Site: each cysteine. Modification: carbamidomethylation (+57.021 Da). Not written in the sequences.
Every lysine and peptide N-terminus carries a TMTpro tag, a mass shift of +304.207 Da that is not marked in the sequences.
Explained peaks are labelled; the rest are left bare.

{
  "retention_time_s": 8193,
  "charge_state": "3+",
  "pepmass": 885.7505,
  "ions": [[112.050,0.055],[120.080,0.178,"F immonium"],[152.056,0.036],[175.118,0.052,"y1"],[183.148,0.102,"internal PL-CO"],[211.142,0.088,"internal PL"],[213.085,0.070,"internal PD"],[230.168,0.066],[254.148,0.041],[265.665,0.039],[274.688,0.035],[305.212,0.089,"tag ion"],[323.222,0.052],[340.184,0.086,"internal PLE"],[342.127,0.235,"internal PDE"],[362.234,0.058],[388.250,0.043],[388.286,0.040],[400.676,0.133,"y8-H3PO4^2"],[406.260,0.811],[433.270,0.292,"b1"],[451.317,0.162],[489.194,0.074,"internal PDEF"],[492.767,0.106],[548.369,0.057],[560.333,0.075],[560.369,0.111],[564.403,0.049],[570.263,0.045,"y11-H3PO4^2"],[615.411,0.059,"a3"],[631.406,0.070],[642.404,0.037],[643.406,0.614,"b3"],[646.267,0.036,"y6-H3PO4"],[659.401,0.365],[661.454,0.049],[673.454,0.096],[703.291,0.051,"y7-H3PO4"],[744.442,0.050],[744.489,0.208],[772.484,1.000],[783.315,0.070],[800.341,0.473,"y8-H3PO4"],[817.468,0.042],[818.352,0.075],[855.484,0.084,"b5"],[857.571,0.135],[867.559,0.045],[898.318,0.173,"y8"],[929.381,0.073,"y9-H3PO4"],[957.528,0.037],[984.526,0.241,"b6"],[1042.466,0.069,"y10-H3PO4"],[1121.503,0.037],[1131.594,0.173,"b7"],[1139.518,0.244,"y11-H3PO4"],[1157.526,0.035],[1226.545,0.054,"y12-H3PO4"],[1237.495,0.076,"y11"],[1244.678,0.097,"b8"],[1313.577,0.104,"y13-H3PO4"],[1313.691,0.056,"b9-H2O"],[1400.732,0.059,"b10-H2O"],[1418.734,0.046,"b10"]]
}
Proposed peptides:
1. QPLPDEFLSSPLEPGACNGS[Phospho]R 90%
Calculated monoisotopic mass: 2654.2372 Da; Order not shown by the fragments: P2-L3, P4-D5, P11-E13, P14-S20

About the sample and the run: Recorded for this sample: fraction: 1. Digest: trypsin. Fragmentation: HCD.